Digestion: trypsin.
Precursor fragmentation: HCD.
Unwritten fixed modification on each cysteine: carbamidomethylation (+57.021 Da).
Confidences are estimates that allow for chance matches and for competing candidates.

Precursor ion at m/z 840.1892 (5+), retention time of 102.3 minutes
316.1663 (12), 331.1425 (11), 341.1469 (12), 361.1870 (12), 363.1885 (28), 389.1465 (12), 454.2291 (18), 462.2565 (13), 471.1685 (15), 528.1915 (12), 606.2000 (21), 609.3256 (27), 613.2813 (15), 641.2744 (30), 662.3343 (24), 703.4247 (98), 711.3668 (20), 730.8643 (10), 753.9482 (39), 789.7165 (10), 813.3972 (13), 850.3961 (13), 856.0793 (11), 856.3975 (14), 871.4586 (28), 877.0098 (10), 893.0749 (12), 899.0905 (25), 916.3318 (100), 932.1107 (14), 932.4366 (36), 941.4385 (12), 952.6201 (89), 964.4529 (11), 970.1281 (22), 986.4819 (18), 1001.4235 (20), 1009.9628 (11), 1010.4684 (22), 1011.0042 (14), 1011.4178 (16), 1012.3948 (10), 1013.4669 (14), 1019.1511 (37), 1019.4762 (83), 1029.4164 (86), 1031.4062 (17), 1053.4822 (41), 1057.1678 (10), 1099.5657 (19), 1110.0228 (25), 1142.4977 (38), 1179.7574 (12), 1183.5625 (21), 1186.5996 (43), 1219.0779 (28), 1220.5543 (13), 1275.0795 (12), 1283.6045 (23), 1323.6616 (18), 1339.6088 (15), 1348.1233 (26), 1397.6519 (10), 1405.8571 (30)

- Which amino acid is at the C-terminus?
  K (lysine).

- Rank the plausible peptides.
  YFCGLCDLIFNVEEAFLSHYEEHHSIDYVFVSEK (0.99)

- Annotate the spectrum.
  916.3318  b(7)
1029.4164  b(8)
1186.5996  y(10)
1053.4822  y(17)^2
1142.4977  b(9)
1019.1511  y(25)^3
932.4366  y(15)-H2O^2
641.2744  b(5)
363.1885  y(3)
871.4586  y(7)
1219.0779  y(20)^2
609.3256  y(5)
1348.1233  y(22)^2
899.0905  y(22)^3
1110.0228  y(18)^2
662.3343  y(11)^2
1283.6045  y(21)^2
1010.4684  y(16)^2 isotope
970.1281  y(24)^3
1183.5625  y(19)^2
1001.4235  a(8)
1099.5657  y(9)
1323.6616  y(11)
986.4819  y(8)
1011.4178  b(8)-H2O
1339.6088  y(22)-NH3^2
613.2813  a(5)
471.1685  b(3)
932.1107  y(23)^3
462.2565  y(4)
389.1465  LCD internal
528.1915  b(4)
1275.0795  y(21)-NH3^2
941.4385  y(15)^2
361.1870  FNV internal
1009.9628  y(16)^2
331.1425  CGL internal
856.0793  y(21)^3
730.8643  y(12)^2
1397.6519  y(23)^2

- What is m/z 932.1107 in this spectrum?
  Assignment for m/z 932.1107: y(23)^3, i.e. the last 23 residues (VEEAFLSHYEEHHSIDYVFVSEK), charge 3+.